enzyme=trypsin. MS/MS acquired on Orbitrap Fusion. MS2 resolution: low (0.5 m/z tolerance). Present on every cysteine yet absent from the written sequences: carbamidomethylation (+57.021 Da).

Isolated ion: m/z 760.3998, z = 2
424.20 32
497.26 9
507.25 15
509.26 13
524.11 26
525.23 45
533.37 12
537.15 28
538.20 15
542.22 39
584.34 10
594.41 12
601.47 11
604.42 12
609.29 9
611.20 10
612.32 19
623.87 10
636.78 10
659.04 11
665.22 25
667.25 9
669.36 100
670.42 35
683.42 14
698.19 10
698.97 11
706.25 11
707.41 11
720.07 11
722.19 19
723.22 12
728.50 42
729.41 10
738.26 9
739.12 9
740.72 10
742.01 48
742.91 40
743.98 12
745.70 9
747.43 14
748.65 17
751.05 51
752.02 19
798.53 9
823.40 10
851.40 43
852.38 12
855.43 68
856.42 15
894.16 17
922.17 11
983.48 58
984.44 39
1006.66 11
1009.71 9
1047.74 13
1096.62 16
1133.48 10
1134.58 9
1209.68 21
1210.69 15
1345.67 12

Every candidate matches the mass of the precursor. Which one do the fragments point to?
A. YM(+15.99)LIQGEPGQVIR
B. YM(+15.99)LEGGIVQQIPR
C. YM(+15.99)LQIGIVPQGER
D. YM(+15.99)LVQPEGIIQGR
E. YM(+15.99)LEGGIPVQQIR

The answer is YM(+15.99)LIQGEPGQVIR, option A. Totals of matched b and y ions: 13 for A, 6 for B, 8 for C, 6 for D and 6 for E.

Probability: 99%
Annotated peaks:
669.36 y6
798.53 y7
855.43 y8
983.48 y9
1096.62 y10
1209.68 y11
424.20 b3
537.15 b4
665.22 b5
722.19 b6
851.40 b7
1133.48 b10
1345.67 b12
497.26 y4-H2O
509.26 a4
823.40 a7
751.05 p-H2O 2+
670.42 y6 isotope
852.38 b7 isotope
856.42 y8 isotope
984.44 y9 isotope
1134.58 b10 isotope
1210.69 y11 isotope